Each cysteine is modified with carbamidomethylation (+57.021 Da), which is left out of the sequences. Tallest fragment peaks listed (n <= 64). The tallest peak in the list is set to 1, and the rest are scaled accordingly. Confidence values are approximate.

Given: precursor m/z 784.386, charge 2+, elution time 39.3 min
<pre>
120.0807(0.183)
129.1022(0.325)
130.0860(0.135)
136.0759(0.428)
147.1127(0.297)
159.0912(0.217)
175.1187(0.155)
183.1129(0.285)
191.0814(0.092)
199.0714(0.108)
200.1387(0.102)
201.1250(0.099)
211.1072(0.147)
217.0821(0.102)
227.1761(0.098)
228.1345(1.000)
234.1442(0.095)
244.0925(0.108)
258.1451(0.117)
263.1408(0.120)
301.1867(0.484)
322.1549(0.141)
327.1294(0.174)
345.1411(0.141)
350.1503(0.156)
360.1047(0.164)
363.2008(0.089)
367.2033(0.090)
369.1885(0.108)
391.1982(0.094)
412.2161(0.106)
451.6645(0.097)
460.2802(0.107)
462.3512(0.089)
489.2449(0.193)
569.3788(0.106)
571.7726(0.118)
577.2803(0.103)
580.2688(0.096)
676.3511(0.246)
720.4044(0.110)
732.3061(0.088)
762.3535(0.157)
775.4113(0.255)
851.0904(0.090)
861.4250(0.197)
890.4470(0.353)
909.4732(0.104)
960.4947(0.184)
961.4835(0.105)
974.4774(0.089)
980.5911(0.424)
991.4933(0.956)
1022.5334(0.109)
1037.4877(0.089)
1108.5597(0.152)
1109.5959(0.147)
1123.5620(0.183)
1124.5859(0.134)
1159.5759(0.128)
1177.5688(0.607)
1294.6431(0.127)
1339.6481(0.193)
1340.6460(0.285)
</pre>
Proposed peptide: GAVYWTDVSEEAIK (confident)
Elemental formula: C71H106N16O24
Calculated mass: 1566.7566 Da
Share of listed intensity explained: 49%
Backbone bonds with an ion: 7 of 13
Order taken from the database: G1-V3, D7-V8, S9-E10, E11-I13
Peak labels:
<pre>
120.0807(0.183) "unknown"
129.1022(0.325) "y1-18"
130.0860(0.135) "y1-17"
136.0759(0.428) "imm(Y)"
147.1127(0.297) "y1"
159.0912(0.217) "imm(W)"
175.1187(0.155) "unknown"
183.1129(0.285) "unknown"
191.0814(0.092) "unknown"
199.0714(0.108) "int. TD-18"
200.1387(0.102) "a3"
201.1250(0.099) "unknown"
211.1072(0.147) "unknown"
217.0821(0.102) "int. TD"
227.1761(0.098) "unknown"
228.1345(1.000) "b3"
234.1442(0.095) "unknown"
244.0925(0.108) "unknown"
258.1451(0.117) "unknown"
263.1408(0.120) "int. VY"
301.1867(0.484) "unknown"
322.1549(0.141) "int. YW-28"
327.1294(0.174) "unknown"
345.1411(0.141) "unknown"
350.1503(0.156) "int. YW"
360.1047(0.164) "unknown"
363.2008(0.089) "a4"
367.2033(0.090) "unknown"
369.1885(0.108) "unknown"
391.1982(0.094) "b4"
412.2161(0.106) "unknown"
451.6645(0.097) "unknown"
460.2802(0.107) "y4"
462.3512(0.089) "unknown"
489.2449(0.193) "unknown"
569.3788(0.106) "unknown"
571.7726(0.118) "unknown"
577.2803(0.103) "b5"
580.2688(0.096) "unknown"
676.3511(0.246) "y6"
720.4044(0.110) "unknown"
732.3061(0.088) "unknown"
762.3535(0.157) "unknown"
775.4113(0.255) "unknown"
851.0904(0.090) "unknown"
861.4250(0.197) "unknown"
890.4470(0.353) "y8"
909.4732(0.104) "unknown"
960.4947(0.184) "unknown"
961.4835(0.105) "unknown"
974.4774(0.089) "y9-17"
980.5911(0.424) "unknown"
991.4933(0.956) "y9"
1022.5334(0.109) "unknown"
1037.4877(0.089) "unknown"
1108.5597(0.152) "unknown"
1109.5959(0.147) "unknown"
1123.5620(0.183) "unknown"
1124.5859(0.134) "unknown"
1159.5759(0.128) "unknown"
1177.5688(0.607) "y10"
1294.6431(0.127) "unknown"
1339.6481(0.193) "unknown"
1340.6460(0.285) "y11"
</pre>

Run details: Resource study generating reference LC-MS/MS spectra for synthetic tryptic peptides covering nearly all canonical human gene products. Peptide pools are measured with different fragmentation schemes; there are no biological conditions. Sample conditions: run type: standard. How were the ions fragmented? By HCD. Material: synthetic peptides.